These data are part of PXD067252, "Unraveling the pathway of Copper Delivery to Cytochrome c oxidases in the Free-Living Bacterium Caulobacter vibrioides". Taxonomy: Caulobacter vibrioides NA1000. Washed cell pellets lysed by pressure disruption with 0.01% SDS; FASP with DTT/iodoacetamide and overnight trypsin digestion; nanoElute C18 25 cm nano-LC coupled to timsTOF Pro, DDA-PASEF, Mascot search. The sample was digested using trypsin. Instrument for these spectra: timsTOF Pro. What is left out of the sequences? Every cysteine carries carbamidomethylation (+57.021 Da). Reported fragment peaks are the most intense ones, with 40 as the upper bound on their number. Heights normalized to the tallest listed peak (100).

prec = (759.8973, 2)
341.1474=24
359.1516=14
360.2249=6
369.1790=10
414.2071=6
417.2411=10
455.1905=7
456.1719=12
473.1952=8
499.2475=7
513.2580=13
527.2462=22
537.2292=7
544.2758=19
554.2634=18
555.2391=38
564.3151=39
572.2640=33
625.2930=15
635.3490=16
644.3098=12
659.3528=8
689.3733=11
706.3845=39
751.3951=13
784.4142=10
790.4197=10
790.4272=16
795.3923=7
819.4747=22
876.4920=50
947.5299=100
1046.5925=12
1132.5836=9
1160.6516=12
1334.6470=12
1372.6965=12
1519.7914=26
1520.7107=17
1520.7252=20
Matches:
* AGTENVAGIAAFGAAAK (0.99)
Molecular formula: C66H107N19O22
Mass error: -2.5 ppm
From protein: Cysteine desulfurase (CCNA_01941, A0A0H3CAQ6)
What each peak is: {"b4-H2O": 341.1474, "b4": 359.1516, "y4": 360.2249, "y5": 417.2411, "b5-H2O": 455.1905, "b5-NH3": 456.1719, "b5": 473.1952, "b6-H2O": 554.2634, "b6-NH3": 555.2391, "y6": 564.3151, "b6": 572.2640, "b7-H2O": 625.2930, "y7": 635.3490, "y8-NH3": 689.3733, "y8": 706.3845, "prec-NH3²⁺": 751.3951, "b9-H2O": 795.3923, "y9": 819.4747, "y10": 876.4920, "y11": 947.5299, "y12": 1046.5925, "y13": 1160.6516, "b16": 1372.6965}